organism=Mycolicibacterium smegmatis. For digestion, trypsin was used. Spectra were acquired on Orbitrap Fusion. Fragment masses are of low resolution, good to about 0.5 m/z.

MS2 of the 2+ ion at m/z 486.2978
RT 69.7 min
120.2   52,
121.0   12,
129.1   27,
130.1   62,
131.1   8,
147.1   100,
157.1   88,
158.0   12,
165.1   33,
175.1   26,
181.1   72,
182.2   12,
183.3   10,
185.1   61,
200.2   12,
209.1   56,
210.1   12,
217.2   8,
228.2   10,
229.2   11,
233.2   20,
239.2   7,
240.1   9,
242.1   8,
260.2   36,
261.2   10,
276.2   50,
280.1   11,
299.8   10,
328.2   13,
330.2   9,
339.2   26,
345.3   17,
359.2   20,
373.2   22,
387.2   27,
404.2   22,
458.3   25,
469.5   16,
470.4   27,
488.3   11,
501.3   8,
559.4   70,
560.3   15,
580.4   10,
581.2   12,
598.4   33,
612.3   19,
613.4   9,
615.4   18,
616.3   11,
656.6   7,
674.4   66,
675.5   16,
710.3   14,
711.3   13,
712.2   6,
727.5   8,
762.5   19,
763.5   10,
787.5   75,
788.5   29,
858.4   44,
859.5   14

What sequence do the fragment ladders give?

A precursor at m/z 486.2978 with charge 2+ means a neutral mass of 970.581 Da.

y series, C-terminal residue first, counted from water plus a proton (19.018):
y1 175.1: +156.1 = R
y3 345.3: +170.2 = a gap that may be A + V, or G + L/I (this step gives no order)
y4 458.3: +113.0 = L/I
y5 559.4: +101.1 = T
y6 674.4: +115.0 = D
y7 787.5: +113.1 = L/I
y8 858.4: +70.9 = A
Last y ion to MH+: 113.2 = L/I

Combined: LALDTL[170.2 Da]R. These steps give only the mass of each gap. Any L could be I.

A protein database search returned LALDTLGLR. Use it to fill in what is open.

GL weighs 170.106, for the gap of 170.2.
Peptide mass: 970.581 Da (calculated).

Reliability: 99%
Marked peaks: 157.1 = a2 or y1-H2O, 787.5 = y7, 559.4 = y5, 674.4 = y6, 185.1 = b2, 858.4 = y8, 788.5 = y7 M+1, 175.1 = y1, 458.3 = y4, 345.3 = y3, 675.5 = y6 M+1, 560.3 = y5 M+1, 859.5 = y8 M+1, 328.2 = y3-NH3, 280.1 = b3-H2O or y5++